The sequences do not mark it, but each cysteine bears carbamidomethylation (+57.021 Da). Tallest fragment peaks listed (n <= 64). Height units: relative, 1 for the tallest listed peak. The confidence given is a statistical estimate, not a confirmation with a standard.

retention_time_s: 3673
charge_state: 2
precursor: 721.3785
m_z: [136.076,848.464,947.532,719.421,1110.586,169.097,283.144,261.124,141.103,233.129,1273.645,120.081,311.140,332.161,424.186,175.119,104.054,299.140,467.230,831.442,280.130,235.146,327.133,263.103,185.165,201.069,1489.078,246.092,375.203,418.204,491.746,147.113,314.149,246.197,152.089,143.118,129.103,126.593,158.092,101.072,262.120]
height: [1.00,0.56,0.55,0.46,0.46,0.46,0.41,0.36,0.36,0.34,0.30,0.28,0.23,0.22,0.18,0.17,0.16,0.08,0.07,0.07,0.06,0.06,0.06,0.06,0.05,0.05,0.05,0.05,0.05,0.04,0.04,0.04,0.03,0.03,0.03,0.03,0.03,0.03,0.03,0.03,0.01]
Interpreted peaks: {"175.119": "y1", "719.421": "y6", "848.464": "y7", "947.532": "y8", "1110.586": "y9", "169.097": "b2", "332.161": "b3", "158.092": "y1-NH3", "831.442": "y7-NH3", "314.149": "b3-H2O", "141.103": "a2", "233.129": "internal-PY-CO", "261.124": "internal-PY", "262.120": "internal-FN", "299.140": "internal-YY-CO", "327.133": "internal-YY", "375.203": "internal-IFN", "424.186": "internal-PYY", "120.081": "imm(F)", "136.076": "imm(Y)"}
Suggested sequence: APYYVEGIFNLR, probability 0.99
PTMs: none
Molecular formula: C69H100N16O18
Theoretical neutral mass: 1440.7402 Da
Error: +1.6 ppm
Matched intensity: 75%
Backbone bonds with an ion: 6 of 11
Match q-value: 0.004
Observed mass: 1440.742 Da
Cleavage: one end was not made by the enzyme

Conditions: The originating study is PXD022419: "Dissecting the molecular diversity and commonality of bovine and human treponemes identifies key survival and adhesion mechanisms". Conditions of this sample: organism: Treponema pedis; material: cell pellet. The peptides result from digestion with trypsin. Instrument of acquisition: Q Exactive.